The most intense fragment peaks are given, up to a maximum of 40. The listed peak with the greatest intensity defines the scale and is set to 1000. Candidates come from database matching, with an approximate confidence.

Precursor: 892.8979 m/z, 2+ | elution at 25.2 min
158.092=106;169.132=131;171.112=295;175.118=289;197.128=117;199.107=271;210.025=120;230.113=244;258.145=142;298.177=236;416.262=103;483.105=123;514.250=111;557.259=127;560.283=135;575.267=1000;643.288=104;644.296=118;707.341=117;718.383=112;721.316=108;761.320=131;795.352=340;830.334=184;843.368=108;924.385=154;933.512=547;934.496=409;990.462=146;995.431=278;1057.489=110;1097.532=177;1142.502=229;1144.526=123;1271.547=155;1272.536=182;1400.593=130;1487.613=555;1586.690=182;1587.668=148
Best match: TPVSEEFAEGYPSDEK
Est. probability: 0.99
Chemical formula: C78H113N17O31
Error: +1.3 ppm
Matched intensity: 56%
Backbone bonds with an ion: 9 of 15
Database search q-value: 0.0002
What each peak is:
158.092=106 "none";169.132=131 "int. PV-CO";171.112=295 "a(2)";175.118=289 "none";197.128=117 "int. PV";199.107=271 "b(2)";210.025=120 "none";230.113=244 "none";258.145=142 "y(2)-H2O";298.177=236 "b(3)";416.262=103 "none";483.105=123 "none";514.250=111 "b(5)";557.259=127 "y(5)-H2O";560.283=135 "none";575.267=1000 "y(5)";643.288=104 "b(6)";644.296=118 "none";707.341=117 "none";718.383=112 "none";721.316=108 "y(6)-NH3";761.320=131 "none";795.352=340 "y(7)";830.334=184 "none";843.368=108 "none";924.385=154 "y(8)";933.512=547 "none";934.496=409 "none";990.462=146 "none";995.431=278 "y(9)";1057.489=110 "none";1097.532=177 "none";1142.502=229 "y(10)";1144.526=123 "none";1271.547=155 "y(11)";1272.536=182 "none";1400.593=130 "y(12)";1487.613=555 "y(13)";1586.690=182 "y(14)";1587.668=148 "none"

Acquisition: Species sampled: Nicotiana benthamiana. The sample was digested using trypsin. Instrument: Q Exactive; fragmentation: HCD.